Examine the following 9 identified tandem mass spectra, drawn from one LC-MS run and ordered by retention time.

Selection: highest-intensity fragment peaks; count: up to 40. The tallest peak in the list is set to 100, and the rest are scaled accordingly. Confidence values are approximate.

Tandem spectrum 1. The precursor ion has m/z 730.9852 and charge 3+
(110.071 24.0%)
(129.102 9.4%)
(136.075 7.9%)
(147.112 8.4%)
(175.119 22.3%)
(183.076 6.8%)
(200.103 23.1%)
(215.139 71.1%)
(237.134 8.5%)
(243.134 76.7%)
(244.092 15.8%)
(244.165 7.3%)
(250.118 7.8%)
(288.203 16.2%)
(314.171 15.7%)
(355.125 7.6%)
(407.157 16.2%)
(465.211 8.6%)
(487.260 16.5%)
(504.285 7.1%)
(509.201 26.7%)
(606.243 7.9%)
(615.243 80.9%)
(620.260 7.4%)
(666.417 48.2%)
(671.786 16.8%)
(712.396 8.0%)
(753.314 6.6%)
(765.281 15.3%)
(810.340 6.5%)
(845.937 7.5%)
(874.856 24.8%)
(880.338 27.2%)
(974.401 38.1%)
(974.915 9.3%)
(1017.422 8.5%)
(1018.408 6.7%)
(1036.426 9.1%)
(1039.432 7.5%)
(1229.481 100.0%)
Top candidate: IEAQENYIPDHGGGEDSC(+57.02)AK as its M+1 isotope
Conf.: 0.90
Modified residues: carbamidomethylation on C18; Molecular formula: C90H136N26O36S; Bond coverage: 11 of 19; Taxon: Homo sapiens
Fragment annotation: y12 = 1229.481, y12²⁺ = 615.243, b2 = 243.134, a2 = 215.139, y18²⁺ = 974.401, y9 = 880.338, y10²⁺ = 509.201, y16²⁺ = 874.856, imm. H = 110.071, int. AQ = 200.103, y13²⁺ = 671.786, int. ENY = 407.157, int. EN = 244.092, b3 = 314.171, y1-H2O = 129.102, y4 = 465.211, y1 = 147.112, y12-H2O²⁺ = 606.243, imm. Y = 136.075, y14²⁺ = 753.314, y15²⁺ = 810.340

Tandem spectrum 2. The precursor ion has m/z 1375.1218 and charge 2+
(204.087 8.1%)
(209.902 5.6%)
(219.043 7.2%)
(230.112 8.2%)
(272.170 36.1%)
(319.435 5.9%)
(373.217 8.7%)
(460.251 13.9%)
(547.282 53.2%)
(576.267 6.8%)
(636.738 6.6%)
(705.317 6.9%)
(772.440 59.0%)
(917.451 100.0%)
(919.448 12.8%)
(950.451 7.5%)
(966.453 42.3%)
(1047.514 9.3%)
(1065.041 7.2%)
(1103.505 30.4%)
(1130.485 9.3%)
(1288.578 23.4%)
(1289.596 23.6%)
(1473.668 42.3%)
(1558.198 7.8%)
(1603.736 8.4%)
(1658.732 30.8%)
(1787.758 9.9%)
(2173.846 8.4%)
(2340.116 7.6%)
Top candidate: TQAFQEQEQGQGQGQGEPC(+57.02)ISSTPR as its M+1 isotope
Conf.: 0.90
Modified residues: carbamidomethylation on C19; Molecular formula: C111H174N36O44S; Bond coverage: 12 of 24; Taxon: Homo sapiens
Fragment annotation: y8 = 917.451, y5 = 547.282, y14 = 1473.668, y2 = 272.170, y16 = 1658.732, y10 = 1103.505, y12 = 1288.578, y4 = 460.251, b10-NH3 = 1130.485, y3 = 373.217, b2 = 230.112, b6 = 705.317, b5 = 576.267

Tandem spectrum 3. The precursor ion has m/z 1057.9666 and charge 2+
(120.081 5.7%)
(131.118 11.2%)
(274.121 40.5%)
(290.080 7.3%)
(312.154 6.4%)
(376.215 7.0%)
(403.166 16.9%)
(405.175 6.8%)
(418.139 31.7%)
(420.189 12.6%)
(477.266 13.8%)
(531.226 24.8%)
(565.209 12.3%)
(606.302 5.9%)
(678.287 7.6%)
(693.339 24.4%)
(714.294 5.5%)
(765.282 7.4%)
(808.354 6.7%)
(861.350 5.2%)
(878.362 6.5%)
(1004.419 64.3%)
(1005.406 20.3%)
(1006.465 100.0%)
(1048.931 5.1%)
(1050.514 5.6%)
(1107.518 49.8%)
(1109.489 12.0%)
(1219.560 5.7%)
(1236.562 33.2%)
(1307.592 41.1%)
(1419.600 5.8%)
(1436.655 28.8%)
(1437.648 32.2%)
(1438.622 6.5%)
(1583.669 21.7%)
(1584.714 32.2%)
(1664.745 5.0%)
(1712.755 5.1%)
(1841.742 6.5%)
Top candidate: IC(+57.02)EQFEAETPTDSETTQK as its M+1 isotope
Conf.: 0.90
Modified residues: carbamidomethylation on C2; Molecular formula: C87H136N22O37S; Bond coverage: 13 of 17; Taxon: Homo sapiens
Fragment annotation: y9 = 1006.465, y10 = 1107.518, y12 = 1307.592, b2 = 274.121, y11 = 1236.562, y13 iso1 = 1437.648, int. C(+57.02)EQ = 418.139, y13 = 1436.655, b4 = 531.226, y6 = 693.339, b3 = 403.166, y4 = 477.266, int. C(+57.02)EQF = 565.209, b5 = 678.287, int. C(+57.02)E = 290.080, y3 = 376.215, int. EQF = 405.175, y7 = 808.354, b7 = 878.362, y5 = 606.302, y13-NH3 = 1419.600, imm. F = 120.081, b7-NH3 = 861.350

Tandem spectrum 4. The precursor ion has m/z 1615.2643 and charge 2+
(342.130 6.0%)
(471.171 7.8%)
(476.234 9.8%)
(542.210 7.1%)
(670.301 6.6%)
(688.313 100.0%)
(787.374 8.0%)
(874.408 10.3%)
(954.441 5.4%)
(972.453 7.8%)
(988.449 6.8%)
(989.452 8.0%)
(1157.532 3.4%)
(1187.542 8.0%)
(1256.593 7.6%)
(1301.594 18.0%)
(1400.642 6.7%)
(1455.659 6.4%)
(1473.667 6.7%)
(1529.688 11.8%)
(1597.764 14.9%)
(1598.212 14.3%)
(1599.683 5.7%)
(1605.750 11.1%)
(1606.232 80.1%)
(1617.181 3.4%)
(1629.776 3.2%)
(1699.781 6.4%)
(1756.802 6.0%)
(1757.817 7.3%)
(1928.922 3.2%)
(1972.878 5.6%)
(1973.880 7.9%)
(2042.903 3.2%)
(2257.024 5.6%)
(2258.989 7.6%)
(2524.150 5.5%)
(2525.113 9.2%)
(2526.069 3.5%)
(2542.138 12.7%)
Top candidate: QKQEEESLGQVTDQVEVNAQNSVPDEEAK as its M+1 isotope
Conf.: 0.90
Modified residues: none; Molecular formula: C132H214N38O56; Bond coverage: 13 of 28; Taxon: Homo sapiens
Fragment annotation: y6 = 688.313, prec-NH3²⁺ = 1606.232, y12 = 1301.594, y14 = 1529.688, prec-H2O²⁺ = 1605.750, y8 = 874.408, y4 = 476.234, y11 = 1187.542, y7 = 787.374, y9 iso1 = 989.452, y18 iso1 = 1973.880, b8 = 972.453, b11 = 1256.593, y16 iso1 = 1757.817, y9 = 988.449, y13 = 1400.642, y6-H2O = 670.301, b15 = 1699.781, b13-NH3 = 1455.659, y16 = 1756.802, y18 = 1972.878, y21 = 2257.024, b23-NH3 = 2524.150, b8-H2O = 954.441, b10 = 1157.532

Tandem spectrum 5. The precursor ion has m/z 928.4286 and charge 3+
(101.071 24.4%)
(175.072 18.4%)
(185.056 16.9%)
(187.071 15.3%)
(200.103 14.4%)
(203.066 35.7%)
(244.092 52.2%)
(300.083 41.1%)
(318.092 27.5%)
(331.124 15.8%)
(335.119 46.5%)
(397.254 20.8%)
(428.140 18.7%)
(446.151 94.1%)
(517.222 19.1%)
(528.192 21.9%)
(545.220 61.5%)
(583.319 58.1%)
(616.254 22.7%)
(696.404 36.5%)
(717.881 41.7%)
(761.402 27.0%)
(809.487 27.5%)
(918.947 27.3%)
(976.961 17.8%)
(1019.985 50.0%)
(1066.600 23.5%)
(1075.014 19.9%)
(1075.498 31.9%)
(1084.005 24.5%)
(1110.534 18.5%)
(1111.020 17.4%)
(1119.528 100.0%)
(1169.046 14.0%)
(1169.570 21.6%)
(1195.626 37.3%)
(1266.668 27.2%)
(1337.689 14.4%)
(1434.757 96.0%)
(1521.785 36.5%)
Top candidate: DSDQVAQSDGEESPAAEEQLLGEHIK as its M+1 isotope
Conf.: 0.90
Modified residues: none; Molecular formula: C114H180N32O49; Bond coverage: 17 of 25; Taxon: Homo sapiens
Fragment annotation: y21²⁺ = 1119.528, y13 = 1434.757, b4 = 446.151, b5 = 545.220, y5 = 583.319, int. DQ = 244.092, y19²⁺ = 1019.985, y13²⁺ = 717.881, b3-H2O = 300.083, y10 = 1195.626, y14 = 1521.785, y6 = 696.404, b2 = 203.066, y20-NH3²⁺ = 1075.498, b3 = 318.092, y7 = 809.487, y17²⁺ = 918.947, y11 = 1266.668, y14²⁺ = 761.402, y20²⁺ = 1084.005, imm. Q = 101.071, y9 = 1066.600, b6 = 616.254, b5-NH3 = 528.192, y3 = 397.254, y20-H2O²⁺ = 1075.014, a5 = 517.222, b4-H2O = 428.140, y21-H2O²⁺ = 1110.534, a2 = 175.072, y21-NH3²⁺ = 1111.020, b2-H2O = 185.056, int. SDQ = 331.124, int. GE = 187.071, int. AQ = 200.103, y12 = 1337.689, y22²⁺ = 1169.046

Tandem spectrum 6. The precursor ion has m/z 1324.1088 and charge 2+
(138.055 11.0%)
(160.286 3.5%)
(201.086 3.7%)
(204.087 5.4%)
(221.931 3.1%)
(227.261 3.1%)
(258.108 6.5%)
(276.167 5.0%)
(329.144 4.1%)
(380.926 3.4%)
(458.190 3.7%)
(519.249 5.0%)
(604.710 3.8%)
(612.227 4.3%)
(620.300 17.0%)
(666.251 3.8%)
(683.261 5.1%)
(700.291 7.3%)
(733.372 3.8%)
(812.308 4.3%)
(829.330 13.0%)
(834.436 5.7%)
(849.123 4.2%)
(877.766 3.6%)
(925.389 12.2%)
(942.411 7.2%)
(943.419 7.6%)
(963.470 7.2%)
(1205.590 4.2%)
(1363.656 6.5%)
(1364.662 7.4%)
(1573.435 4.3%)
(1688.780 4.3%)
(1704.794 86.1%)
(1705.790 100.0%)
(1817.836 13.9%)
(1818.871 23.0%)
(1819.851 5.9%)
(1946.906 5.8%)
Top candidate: AEQENQELPDEGTLEETLTNETR as its M+1 isotope
Conf.: 0.90
Modified residues: none; Molecular formula: C107H172N30O48; Bond coverage: 14 of 22; Taxon: Homo sapiens
Fragment annotation: y15 iso1 = 1705.790, y15 = 1704.794, y5 = 620.300, b7 = 829.330, b8-NH3 = 925.389, b8 iso1 = 943.419, y12 iso1 = 1364.662, b6 = 700.291, b8 = 942.411, y8 = 963.470, int. EQ = 258.108, y12 = 1363.656, y17 = 1946.906, y7 = 834.436, b6-NH3 = 683.261, y2 = 276.167, y4 = 519.249, b7-NH3 = 812.308, y10 = 1205.590, b3 = 329.144, y6 = 733.372, b4 = 458.190, b2 = 201.086

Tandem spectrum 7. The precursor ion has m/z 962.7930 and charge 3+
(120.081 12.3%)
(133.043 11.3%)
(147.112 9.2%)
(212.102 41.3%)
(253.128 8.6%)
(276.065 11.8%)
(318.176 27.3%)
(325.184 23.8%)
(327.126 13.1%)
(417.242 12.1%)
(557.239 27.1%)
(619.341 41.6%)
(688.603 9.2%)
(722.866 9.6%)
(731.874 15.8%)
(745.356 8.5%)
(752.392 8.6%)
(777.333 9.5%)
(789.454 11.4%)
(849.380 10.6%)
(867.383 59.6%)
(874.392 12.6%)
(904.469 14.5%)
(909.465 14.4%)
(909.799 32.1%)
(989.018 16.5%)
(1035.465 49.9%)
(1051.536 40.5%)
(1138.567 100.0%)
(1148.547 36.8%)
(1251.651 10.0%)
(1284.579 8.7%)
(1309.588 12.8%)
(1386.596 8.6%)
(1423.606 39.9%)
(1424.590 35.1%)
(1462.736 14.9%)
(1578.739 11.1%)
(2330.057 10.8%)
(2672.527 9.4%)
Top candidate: LPNPDNSEPALC(+57.02)DPNLSFDAVTTVGNK as its M+1 isotope
Conf.: 0.90
Modified residues: carbamidomethylation on C12; Molecular formula: C123H193N33O45S; Bond coverage: 13 of 26; Taxon: Homo sapiens
Fragment annotation: y11 = 1138.567, b8 = 867.383, b10 = 1035.465, y6 = 619.341, int. PN = 212.102, y10 = 1051.536, b13 = 1423.606, b11 = 1148.547, y3 = 318.176, int. PALC(+57.02)D = 557.239, b3 = 325.184, y14²⁺ = 731.874, y14 = 1462.736, y9 = 904.469, int. NPD = 327.126, imm. F = 120.081, y4 = 417.242, int. C(+57.02)D = 276.065, imm. C(cam) = 133.043, b8-H2O = 849.380, y12 = 1251.651, y14-H2O²⁺ = 722.866, y1 = 147.112

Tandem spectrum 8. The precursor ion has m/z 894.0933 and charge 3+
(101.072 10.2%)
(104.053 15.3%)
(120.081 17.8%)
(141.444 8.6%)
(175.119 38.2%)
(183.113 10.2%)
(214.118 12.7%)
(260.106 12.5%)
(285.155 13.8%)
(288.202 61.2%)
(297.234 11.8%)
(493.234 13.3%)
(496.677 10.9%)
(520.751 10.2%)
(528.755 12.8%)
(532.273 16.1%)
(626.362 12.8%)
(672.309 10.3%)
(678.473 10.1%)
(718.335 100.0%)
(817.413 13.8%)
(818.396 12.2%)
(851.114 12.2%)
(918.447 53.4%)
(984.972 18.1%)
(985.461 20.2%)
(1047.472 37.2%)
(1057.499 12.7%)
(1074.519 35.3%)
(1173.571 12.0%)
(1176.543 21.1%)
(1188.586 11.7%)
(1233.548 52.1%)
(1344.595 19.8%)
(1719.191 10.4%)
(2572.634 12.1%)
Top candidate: VNAFNQDITALMQGEETVGEEDIR as its M+1 isotope
Conf.: 0.90
Modified residues: none; Molecular formula: C112H179N31O43S; Bond coverage: 10 of 23; Taxon: Homo sapiens
Fragment annotation: y6 = 718.335, y2 = 288.202, y8 = 918.447, y11 = 1233.548, y1 = 175.119, b10 = 1074.519, y10 = 1176.543, y12-NH3 = 1344.595, imm. F = 120.081, y4 = 532.273, imm. M = 104.053, b3 = 285.155, b10-NH3 = 1057.499, b2 = 214.118, int. MQ = 260.106, y12-H2O²⁺ = 672.309, imm. Q = 101.072

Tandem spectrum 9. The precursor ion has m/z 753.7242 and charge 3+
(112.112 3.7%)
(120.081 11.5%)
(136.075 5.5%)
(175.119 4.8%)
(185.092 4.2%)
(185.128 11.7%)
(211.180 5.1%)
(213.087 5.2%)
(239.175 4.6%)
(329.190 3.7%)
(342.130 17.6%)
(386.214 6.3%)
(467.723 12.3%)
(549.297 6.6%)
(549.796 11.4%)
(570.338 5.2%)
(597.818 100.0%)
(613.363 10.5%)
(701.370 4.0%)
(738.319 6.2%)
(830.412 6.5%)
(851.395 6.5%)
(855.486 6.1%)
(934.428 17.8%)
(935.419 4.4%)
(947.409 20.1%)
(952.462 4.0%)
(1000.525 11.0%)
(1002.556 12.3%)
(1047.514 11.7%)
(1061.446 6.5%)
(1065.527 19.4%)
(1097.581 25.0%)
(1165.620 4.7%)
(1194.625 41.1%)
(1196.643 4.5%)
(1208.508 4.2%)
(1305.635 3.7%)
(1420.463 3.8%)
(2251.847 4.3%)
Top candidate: NN(+0.98)GHSVQLTLPPGLEMALGPGR
Conf.: 0.85
Runners-up: NNGHSVQ(+0.98)LTLPPGLEMALGPGR (0.10); N(+0.98)NGHSVQLTLPPGLEMALGPGR (0.05)
The doubt is over which residue is modified.
Modified residues: deamidation on N2; Molecular formula: C97H159N29O31S; Error: +1.3 ppm; Bond coverage: 12 of 21; Taxon: Homo sapiens
Fragment annotation for the first candidate: y12²⁺ = 597.818, y12 = 1194.625, y11 = 1097.581, b10 = 1065.527, b9-H2O = 934.428, b9-H2O²⁺ = 467.723, int. AL = 185.128, b10-H2O = 1047.514, y10 = 1000.525, y11²⁺ = 549.297, y8 = 830.412, b8 = 851.395, y4 = 386.214, b7 = 738.319, y6 = 570.338, y1 = 175.119, b9-NH3 = 935.419, y7 = 701.370, b9 = 952.462, y3 = 329.190

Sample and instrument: The sample under study is from Homo sapiens. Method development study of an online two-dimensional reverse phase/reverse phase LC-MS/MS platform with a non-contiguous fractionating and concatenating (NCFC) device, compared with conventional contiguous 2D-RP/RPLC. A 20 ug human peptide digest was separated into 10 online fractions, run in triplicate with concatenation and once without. Sample details: fraction: 05. The digest was prepared with trypsin. Peptides were fragmented with HCD.